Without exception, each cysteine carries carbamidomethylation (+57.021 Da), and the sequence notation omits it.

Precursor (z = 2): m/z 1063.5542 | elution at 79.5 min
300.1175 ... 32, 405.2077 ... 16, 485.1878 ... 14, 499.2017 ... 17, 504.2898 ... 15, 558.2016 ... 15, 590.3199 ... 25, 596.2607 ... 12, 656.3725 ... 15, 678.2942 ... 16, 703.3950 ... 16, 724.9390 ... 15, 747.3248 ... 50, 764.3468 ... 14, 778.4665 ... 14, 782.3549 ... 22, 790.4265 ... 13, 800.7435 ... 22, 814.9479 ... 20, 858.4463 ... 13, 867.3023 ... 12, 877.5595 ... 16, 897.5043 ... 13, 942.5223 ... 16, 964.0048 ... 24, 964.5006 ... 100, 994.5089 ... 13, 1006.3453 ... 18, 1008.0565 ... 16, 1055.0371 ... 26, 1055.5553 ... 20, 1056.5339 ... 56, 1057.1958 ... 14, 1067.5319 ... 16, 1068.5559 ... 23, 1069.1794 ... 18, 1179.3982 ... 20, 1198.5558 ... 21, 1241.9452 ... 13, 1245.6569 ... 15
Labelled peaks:
* 590.3199 = y5
* 703.3950 = y6
* 1245.6569 = y10
* 964.0048 = y17^2
* 499.2017 = b5
* 596.2607 = b6
* 782.3549 = b8
* 994.5089 = b10
* 678.2942 = b7-17
* 764.3468 = b8-18
* 1055.0371 = p-17^2
Putative peptide: QAPSDPVSVLNW(+15.99)LLSDLQK (35%)
Neutral mass: 2125.094 Da

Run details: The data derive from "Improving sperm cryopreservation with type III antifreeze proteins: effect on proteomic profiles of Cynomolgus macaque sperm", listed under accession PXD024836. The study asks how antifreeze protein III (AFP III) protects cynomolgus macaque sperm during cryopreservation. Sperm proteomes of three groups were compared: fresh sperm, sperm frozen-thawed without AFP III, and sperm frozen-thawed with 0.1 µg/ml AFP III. Sample conditions: organism: Macaca fascicularis; material: sperm. Enzyme used for proteolysis: trypsin. Run on timsTOF Pro.